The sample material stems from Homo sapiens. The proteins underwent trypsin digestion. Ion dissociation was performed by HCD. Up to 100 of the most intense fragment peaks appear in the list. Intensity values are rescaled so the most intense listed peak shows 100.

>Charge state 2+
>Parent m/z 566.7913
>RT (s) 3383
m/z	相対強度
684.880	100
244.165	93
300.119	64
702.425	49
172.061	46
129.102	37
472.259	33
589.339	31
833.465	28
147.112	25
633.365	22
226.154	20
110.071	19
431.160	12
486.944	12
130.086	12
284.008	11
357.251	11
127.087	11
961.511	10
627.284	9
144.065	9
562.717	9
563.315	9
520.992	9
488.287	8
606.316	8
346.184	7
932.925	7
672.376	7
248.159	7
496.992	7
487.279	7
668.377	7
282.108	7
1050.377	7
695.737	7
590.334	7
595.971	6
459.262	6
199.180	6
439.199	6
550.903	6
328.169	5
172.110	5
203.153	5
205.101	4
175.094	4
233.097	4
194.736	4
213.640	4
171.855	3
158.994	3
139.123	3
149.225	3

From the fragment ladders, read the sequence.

The precursor sits at m/z 566.7913 with charge 2+, so the neutral mass is 1131.568 Da.

y ions, from the C-terminus, starting at water plus a proton (19.018):
y1 147.112: +128.094 = K
y2 244.165: +97.053 = P
y3 357.251: +113.086 = L/I
y4 488.287: +131.036 = M
y5 589.339: +101.052 = T
y6 702.425: +113.086 = L/I
y7 833.465: +131.040 = M
y8 961.511: +128.046 = Q
Beyond the last y ion, up to the whole peptide (MH+): 171.06 = possibly G + N (order not shown)

The b series is read from the N-terminus and starts from a proton (1.007):
b 172.061: +171.054 = possibly G + N (order not shown)
b 300.119: +128.058 = Q
b 431.160: +131.041 = M

From these steps alone: (171.054 Da)QMLTMLPK. Leu and Ile weigh the same, so both are written L.

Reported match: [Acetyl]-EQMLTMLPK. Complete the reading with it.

171.054: [Acetyl]-E, 171.053 by calculation
Total: 1131.567 Da calculated, 1131.568 Da from the precursor.

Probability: 0.99
Annotated peaks: y2 at 244.165 | b2 at 300.119 | y6 at 702.425 | b1 at 172.061 | y1-H2O at 129.102 | y8-H2O^2 at 472.259 | y5 at 589.339 | y7 at 833.465 | y1 at 147.112 | y2-H2O at 226.154 | b3 at 431.160 | y1-NH3 at 130.086 | y3 at 357.251 | y8 at 961.511 | b5-H2O at 627.284 | a1 at 144.065 | y4 at 488.287 | b2-H2O at 282.108 | int LTML at 459.262 | int TM-CO at 205.101 | int TM at 233.097